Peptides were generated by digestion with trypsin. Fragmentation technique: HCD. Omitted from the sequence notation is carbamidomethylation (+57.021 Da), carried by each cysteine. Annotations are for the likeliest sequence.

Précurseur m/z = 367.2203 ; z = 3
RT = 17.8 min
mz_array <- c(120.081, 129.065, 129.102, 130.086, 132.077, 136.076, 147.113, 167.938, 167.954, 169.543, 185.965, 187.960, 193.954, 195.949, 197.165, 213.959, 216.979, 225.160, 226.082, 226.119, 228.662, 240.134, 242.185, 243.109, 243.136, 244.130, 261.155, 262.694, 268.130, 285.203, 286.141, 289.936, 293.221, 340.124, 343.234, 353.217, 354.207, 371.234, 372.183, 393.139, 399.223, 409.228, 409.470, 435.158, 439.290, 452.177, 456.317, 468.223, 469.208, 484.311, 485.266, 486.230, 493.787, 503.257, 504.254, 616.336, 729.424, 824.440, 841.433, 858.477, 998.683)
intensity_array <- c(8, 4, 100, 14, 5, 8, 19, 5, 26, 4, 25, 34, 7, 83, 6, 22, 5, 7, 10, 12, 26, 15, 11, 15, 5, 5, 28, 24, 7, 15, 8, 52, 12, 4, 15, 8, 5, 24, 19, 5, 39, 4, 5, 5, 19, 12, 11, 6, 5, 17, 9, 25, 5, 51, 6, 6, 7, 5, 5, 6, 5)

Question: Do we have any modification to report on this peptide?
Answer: No reportable modification.

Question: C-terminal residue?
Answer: It is lysine (K).

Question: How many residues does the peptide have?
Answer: 9 amino acid residues.

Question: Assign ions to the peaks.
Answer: 147.113 -> y1+ | 261.155 -> y2+ | 503.257 -> y4+ | 616.336 -> y5+ | 729.424 -> y6+ | 858.477 -> y7+ | 493.787 -> y8++ | 242.185 -> b2+ | 371.234 -> b3+ | 484.311 -> b4+ | 129.102 -> y1-H2O+ | 130.086 -> y1-NH3+ | 244.130 -> y2-NH3+ | 372.183 -> y3-NH3+ | 486.230 -> y4-NH3+ | 841.433 -> y7-NH3+ | 485.266 -> y8-NH3++ | 225.160 -> b2-NH3+ | 353.217 -> b3-H2O+ | 354.207 -> b3-NH3+ | 343.234 -> a3+ | 456.317 -> a4+

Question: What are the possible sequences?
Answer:
#1 IKELINQNK: almost certain, 99%

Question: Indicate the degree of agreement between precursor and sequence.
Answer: We calculate m/z 367.2205, so the error is -0.6 ppm.

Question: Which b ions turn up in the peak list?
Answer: b2, b3 and b4.

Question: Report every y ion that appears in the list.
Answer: y1, y2, y4, y5, y6, y7 and y8.